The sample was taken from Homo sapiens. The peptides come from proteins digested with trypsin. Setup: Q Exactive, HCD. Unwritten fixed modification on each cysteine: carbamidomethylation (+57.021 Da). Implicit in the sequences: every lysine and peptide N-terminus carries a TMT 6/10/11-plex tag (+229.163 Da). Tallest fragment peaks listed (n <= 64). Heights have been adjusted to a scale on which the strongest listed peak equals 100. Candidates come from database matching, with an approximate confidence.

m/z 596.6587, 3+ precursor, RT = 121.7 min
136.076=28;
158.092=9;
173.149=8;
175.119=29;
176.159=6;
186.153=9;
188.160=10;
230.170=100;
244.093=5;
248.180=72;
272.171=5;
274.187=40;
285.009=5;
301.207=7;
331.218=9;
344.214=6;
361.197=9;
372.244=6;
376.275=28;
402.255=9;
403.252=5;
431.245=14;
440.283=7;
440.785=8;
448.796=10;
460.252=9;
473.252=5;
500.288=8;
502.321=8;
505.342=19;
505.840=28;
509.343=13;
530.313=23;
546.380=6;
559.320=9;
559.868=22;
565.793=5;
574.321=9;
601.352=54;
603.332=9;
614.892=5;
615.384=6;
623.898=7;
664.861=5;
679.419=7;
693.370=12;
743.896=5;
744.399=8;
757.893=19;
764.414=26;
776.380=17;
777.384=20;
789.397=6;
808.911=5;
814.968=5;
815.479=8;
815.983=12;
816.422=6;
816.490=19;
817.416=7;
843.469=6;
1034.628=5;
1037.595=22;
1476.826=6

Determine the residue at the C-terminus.
R, that is, arginine.

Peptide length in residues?
The peptide is 14 residues long.

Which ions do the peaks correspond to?
158.09 = y1-NH3; 175.12 = y1; 230.17 = cleaved tag; 274.19 = y2; 460.25 = y4; 473.25 = b6^2+; 500.29 = y9^2+; 559.32 = y5; 565.79 = b8^2+; 603.33 = b3; 664.86 = b10^2+; 693.37 = b11^2+; 757.89 = b12^2+; 789.40 = b5; 843.47 = y8

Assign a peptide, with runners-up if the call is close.
PFEADRANVVGEVR, very strong

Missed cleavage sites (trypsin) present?
1 left uncut: after R6.

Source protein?
Protein transport protein Sec16A (SEC16A, O15027), residues 623 to 636.

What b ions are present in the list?
b3, b5, b6, b8, b10, b11 and b12.

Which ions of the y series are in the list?
y1, y2, y4, y5, y8 and y9.